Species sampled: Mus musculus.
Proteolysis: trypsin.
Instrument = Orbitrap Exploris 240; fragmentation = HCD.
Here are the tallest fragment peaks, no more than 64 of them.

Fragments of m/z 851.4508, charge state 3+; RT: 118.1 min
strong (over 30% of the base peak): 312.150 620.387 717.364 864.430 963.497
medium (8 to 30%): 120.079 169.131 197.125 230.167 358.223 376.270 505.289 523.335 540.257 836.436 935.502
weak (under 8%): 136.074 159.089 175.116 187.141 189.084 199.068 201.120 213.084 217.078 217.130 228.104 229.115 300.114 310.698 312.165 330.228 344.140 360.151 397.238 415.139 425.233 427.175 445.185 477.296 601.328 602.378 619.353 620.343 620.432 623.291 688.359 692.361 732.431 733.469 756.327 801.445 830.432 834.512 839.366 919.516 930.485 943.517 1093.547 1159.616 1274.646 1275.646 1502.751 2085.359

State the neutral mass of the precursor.
2551.331 Da = 3 × (m/z − 1.00728).

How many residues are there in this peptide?
18 residues.

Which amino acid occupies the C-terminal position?
K (lysine).

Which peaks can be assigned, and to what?
mz,ion
376.270,y1 +K(+229.16)
523.335,y2 +F
620.387,y3 +P
310.698,y3++
733.469,y4 +I
834.512,y5 +T
358.223,b1 +(+229.16)-Q
505.289,b2 +F
717.364,b4 +PD
864.430,b5 +F
963.497,b6 +V
1159.616,b8 +PV
1274.646,b9 +D
1502.751,b11 +ID
602.378,y3-H2O
688.359,y10-H2O++
836.436,y13-NH3++
330.228,a1
477.296,a2
935.502,a6
169.131,int. VP-CO
189.084,int. DT-CO
197.125,int. VP
199.068,int. DT-H2O
201.120,int. DI-CO
213.084,int. PD
217.078,int. DT
229.115,int. DI
312.150,int. PVD
344.140,int. DID
360.151,int. FPD
425.233,int. PVDI
445.185,int. DIDT
540.257,int. PVDID
120.079,F immonium
230.167,tag ion
1275.646,b9 iso1

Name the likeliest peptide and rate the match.
(+229.16)-QFPDFVPVDIDTDTIPFK(+229.16)
Confidence: firm

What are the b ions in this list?
b1, b2, b4, b5, b6, b8, b9 and b11.

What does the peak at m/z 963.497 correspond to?
Ion: b6. m/z: 963.497. Corresponds to the first 6 residues (QFPDFV), charge 1+.

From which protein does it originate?
ATP-dependent RNA helicase DDX55 (Ddx55, Q6ZPL9), residues 470 to 487.